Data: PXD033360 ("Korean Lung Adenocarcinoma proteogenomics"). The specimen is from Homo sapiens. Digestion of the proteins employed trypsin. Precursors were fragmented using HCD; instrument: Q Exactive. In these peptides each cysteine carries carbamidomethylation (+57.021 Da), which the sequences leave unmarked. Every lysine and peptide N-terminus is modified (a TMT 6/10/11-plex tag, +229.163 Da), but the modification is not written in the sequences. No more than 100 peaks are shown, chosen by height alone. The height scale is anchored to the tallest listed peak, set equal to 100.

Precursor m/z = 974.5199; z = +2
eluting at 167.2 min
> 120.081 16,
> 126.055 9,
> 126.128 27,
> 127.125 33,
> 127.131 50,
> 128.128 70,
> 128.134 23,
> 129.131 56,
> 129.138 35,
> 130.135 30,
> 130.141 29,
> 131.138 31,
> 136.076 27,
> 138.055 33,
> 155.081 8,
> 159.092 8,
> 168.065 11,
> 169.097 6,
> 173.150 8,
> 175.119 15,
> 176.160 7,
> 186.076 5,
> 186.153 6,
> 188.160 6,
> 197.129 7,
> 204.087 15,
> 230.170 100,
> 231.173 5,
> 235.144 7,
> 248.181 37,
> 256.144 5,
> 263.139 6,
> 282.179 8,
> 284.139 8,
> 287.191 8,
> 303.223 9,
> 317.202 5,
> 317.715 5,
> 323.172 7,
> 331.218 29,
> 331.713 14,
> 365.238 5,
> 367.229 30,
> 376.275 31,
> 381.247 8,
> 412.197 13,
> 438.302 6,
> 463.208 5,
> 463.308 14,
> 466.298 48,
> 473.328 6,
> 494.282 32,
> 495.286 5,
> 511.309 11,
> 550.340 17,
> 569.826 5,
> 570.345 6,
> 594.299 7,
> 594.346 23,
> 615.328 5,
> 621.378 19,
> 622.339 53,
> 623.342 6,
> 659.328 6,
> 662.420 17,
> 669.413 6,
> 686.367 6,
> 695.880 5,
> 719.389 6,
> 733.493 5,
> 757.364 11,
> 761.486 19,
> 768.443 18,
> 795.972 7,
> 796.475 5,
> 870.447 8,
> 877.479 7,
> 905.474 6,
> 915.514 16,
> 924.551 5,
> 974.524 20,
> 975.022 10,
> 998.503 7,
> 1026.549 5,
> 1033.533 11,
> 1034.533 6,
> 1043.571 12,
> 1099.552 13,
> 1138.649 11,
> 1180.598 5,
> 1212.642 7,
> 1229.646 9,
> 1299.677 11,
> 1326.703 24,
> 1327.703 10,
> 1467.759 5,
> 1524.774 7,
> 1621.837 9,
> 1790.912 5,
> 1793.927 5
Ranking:
* TYQPWQFFASSK, probability 0.99
PTMs: only the fixed ones
Molecular formula: C88[13C]8H136N18[15N]2O23
Theoretical neutral mass: 1947.0296 Da
Error: -2.2 ppm
Bond coverage: 11 of 11
Source protein: Laminin subunit alpha-5 (LAMA5, O15230)
Position in protein: 181-192
Taxon: Homo sapiens
Measured neutral mass: 1947.025 Da
Order not fixed by the main ion series: none
Peak labels: 230.170: whole tag, 128.128: reporter ion, 129.131: reporter ion, 622.339: b3, 127.131: reporter ion, 129.138: reporter ion, 127.125: reporter ion, 494.282: b2, 131.138: reporter ion, 376.275: y1, 130.135: reporter ion, 331.218: b1, 130.141: reporter ion, 126.128: reporter ion, 136.076: imm(Y), 1326.703: y9, 594.346: a3, 128.134: reporter ion, 974.524: prec 2+, 621.378: y4, 768.443: y5, 550.340: y3, 915.514: y6, 120.081: imm(F), 463.308: y2, 412.197: internal-QPW, 1043.571: y7, 1033.533: b6, 975.022: prec 2+ 13C, 1327.703: y9 13C, 1229.646: y8, 303.223: a1, 159.092: imm(W), 877.479: a5, 1034.533: b6 13C, 905.474: b5, 719.389: b4, 623.342: b3 13C, 231.173: whole tag 13C, 615.328: y8 2+, 495.286: b2 13C, 1180.598: b7, 1026.549: y7-NH3